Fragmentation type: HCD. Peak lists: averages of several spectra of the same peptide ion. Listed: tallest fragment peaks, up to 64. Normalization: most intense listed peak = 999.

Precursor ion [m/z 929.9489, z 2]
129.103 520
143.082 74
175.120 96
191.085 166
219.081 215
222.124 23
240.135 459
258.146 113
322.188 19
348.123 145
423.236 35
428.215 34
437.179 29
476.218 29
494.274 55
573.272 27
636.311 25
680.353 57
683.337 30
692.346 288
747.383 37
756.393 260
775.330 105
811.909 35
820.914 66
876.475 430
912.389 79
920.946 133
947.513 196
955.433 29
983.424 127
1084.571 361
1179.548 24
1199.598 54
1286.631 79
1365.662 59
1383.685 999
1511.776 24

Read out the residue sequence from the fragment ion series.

The precursor at m/z 929.9489, charge 2+, has a neutral mass of 1857.883 Da.

The y series is read from the C-terminus and starts from water plus a proton (19.018):
y1 175.120: +156.102 = R
y2 322.188: +147.068 = F
y3 423.236: +101.048 = T
y4 494.274: +71.038 = A
y5 680.353: +186.079 = W
y7 876.475: +196.122 = a gap (could be P + V, in either order)
y8 947.513: +71.038 = A
y9 1084.571: +137.058 = H
y10 1199.598: +115.027 = D
y11 1286.631: +87.033 = S
y12 1383.685: +97.054 = P
y13 1511.776: +128.091 = K
Subtract the last y ion from the whole peptide (MH+): 347.11 = an unassigned stretch

b ladder as read from the N-terminus, with a proton (1.007) as the base:
b2 219.081: +218.074 = a gap (could be A + M(+15.99), or M + S, in either order)
b3 348.123: +129.042 = E
b4 476.218: +128.095 = K
b5 573.272: +97.054 = P
b7 775.330: +202.058 = a gap (could be A + M, or C + V, or D + S, in either order)
b8 912.389: +137.059 = H
b9 983.424: +71.035 = A
b11 1179.548: +196.124 = a gap (could be P + V, in either order)

The steps fix {218.074}EKPSDHA{196.124}WATFR, where a mass stands for residues that they leave open.

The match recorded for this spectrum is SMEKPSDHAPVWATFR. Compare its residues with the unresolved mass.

Gap 218.074 -> SM (218.073)
Gap 196.124 -> PV (196.121)
Peptide mass: 1857.883 Da (calculated).

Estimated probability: 0.99
Labelled peaks:
y12 1383.685
int EK-H2O 240.135
y7 876.475
y9 1084.571
y12^2+ 692.346
y13^2+ 756.393
b2 219.081
y8 947.513
a2 191.085
b3 348.123
prec-H2O^2+ 920.946
b9 983.424
int EK 258.146
b7 775.330
y1 175.120
y11 1286.631
b8 912.389
y14^2+ 820.914
y5 680.353
y4 494.274
y10 1199.598
y13-H2O^2+ 747.383
y14-H2O^2+ 811.909
y3 423.236
int KPSD 428.215
b4 476.218
a9 955.433
int PSDH 437.179
b5 573.272
b11 1179.548
y13 1511.776
y2 322.188